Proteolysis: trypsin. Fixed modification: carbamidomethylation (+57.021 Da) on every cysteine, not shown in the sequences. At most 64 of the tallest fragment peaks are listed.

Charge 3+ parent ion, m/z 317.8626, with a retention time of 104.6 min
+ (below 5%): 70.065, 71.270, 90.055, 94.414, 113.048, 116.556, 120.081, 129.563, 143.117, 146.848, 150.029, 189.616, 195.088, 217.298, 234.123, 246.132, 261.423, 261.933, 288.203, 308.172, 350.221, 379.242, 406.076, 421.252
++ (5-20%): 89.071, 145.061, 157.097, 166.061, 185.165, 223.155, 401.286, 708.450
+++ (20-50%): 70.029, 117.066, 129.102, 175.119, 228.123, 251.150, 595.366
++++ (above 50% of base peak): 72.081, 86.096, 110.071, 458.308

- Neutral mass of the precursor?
  Evaluating 3 × (m/z − 1.00728) gives 950.566 Da.

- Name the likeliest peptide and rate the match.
  SGVLHGLLR
Est. probability: 99%
Next best: nothing close

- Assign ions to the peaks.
  y1+	175.119
y2+	288.203
y3+	401.286
y4+	458.308
y5+	595.366
y6+	708.450
b2+	145.061
a2+	117.066
GV-CO internal	129.102
GV internal	157.097
HG internal	195.088
LH-CO internal	223.155
LH internal	251.150
LHG internal	308.172
VLH internal	350.221
imm V	72.081
imm L/I	86.096
imm H	110.071

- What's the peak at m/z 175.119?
  The peak at m/z 175.119 is y1+: the last residue (R), charge 1+.

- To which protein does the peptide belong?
  Threonine--tRNA ligase (thrS, P56071, Helicobacter pylori), residues 343 to 351.

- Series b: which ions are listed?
  b2.

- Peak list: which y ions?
  y1, y2, y3, y4, y5 and y6.